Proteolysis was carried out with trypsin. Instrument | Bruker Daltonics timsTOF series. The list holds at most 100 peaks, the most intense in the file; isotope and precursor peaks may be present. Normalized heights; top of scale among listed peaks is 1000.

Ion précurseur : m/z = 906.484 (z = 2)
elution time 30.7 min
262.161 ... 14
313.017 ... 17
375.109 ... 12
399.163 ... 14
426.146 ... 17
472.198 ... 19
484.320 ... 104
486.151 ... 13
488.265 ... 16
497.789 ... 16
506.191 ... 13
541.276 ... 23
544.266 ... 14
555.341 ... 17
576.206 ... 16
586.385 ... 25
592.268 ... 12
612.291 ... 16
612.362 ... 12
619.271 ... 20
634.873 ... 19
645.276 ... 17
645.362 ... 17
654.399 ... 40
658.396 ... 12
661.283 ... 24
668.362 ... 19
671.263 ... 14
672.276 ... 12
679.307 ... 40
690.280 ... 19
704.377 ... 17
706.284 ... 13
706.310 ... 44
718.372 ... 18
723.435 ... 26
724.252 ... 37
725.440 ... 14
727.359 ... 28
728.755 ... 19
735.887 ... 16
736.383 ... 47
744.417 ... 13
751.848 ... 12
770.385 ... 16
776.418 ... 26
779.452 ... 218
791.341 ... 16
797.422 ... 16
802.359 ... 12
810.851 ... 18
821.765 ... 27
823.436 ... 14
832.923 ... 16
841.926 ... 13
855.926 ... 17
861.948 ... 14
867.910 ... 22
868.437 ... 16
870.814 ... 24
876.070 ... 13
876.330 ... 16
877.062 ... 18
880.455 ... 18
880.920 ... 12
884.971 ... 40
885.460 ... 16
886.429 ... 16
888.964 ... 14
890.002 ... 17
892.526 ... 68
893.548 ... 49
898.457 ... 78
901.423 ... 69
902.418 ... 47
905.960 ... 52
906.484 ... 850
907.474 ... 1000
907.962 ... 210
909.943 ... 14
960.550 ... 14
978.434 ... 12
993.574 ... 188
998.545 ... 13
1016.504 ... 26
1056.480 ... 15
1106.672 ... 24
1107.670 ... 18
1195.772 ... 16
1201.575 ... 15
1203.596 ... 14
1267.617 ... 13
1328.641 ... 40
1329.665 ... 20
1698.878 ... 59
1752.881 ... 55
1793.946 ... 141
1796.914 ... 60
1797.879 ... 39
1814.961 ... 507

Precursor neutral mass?
It comes to 1810.953 Da, via (m/z − 1.00728) × 2.

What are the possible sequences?
1) IFEDNSLTIGHTPLVR (99%)

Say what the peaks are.
484.320 (y4); 779.452 (y7); 892.526 (y8); 993.574 (y9); 1106.672 (y10); 776.418 (y14^2); 1698.878 (y15); 619.271 (b5); 706.310 (b6); 1328.641 (b12); 645.362 (y12-H2O^2); 802.359 (b7-NH3); 1016.504 (b9-NH3); 906.484 (p^2); 506.191 (FEDN internal); 1107.670 (y10+i)